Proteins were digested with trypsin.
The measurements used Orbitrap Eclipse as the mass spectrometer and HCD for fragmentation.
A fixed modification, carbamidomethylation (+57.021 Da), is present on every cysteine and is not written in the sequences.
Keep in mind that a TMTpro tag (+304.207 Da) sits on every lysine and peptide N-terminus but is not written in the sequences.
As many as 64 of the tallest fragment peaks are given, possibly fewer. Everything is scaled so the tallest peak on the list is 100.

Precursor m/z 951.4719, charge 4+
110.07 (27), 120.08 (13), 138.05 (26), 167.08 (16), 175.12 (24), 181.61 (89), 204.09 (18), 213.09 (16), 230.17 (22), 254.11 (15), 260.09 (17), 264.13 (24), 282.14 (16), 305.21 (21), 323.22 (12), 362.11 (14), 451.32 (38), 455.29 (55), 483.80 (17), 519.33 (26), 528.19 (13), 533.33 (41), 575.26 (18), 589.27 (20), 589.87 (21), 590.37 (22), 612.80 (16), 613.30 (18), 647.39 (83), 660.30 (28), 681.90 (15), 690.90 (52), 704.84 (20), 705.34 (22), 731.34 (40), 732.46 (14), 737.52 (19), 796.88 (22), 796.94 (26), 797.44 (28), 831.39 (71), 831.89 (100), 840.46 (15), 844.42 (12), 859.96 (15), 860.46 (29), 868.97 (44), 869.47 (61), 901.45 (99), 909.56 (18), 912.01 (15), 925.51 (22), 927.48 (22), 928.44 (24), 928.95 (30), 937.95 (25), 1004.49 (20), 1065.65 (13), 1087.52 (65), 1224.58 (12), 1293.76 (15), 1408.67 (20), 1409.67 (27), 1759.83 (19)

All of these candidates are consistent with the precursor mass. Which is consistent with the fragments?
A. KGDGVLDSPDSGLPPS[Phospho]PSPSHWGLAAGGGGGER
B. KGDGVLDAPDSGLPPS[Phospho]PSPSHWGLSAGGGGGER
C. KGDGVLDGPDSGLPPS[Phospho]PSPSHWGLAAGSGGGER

A. The number of matched b and y ions is 26 for A, 12 for B and 10 for C.

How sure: 90%
Also possible: KGDGVLDSPDSGLPPSPS[Phospho]PSHWGLAAGGGGGER, 10%
Annotation (first sequence):
y1 +R 175.12
y7 589.27
y8 +A 660.30
y9 +A 731.34
y10 +L 844.42
y11 +G 901.45
y12 +W 1087.52
y13 +H 1224.58
y13++ 612.80
y15 +PS 1408.67
y15++ 704.84
y17++ +PS 796.88
b1 +K 737.52
b3 +GD 909.56
b3++ 455.29
b4++ +G 483.80
b5 +V 1065.65
b5++ 533.33
b6++ +L 589.87
b7 +D 1293.76
b7++ 647.39
b8++ +S 690.90
b10++ +PD 796.94
b11++ +S 840.46
b12++ +G 868.97
b13++ +L 925.51
y18-H3PO4++ 831.39
y20-H3PO4++ 928.44
b8-H2O++ 681.90
b12-H2O++ 859.96
int(PD) 213.09
int(DSG) 260.09
int(PSP-H2O) 264.13
int(PSP) 282.14
int(PPS[Phospho]) 362.11
immonium H 110.07
whole tag 305.21
b6++ isotope 590.37
y13++ isotope 613.30
y15++ isotope 705.34
b10++ isotope 797.44
y18-H3PO4++ isotope 831.89
b12-H2O++ isotope 860.46
b12++ isotope 869.47
y20-H3PO4++ isotope 928.95
y15 isotope 1409.67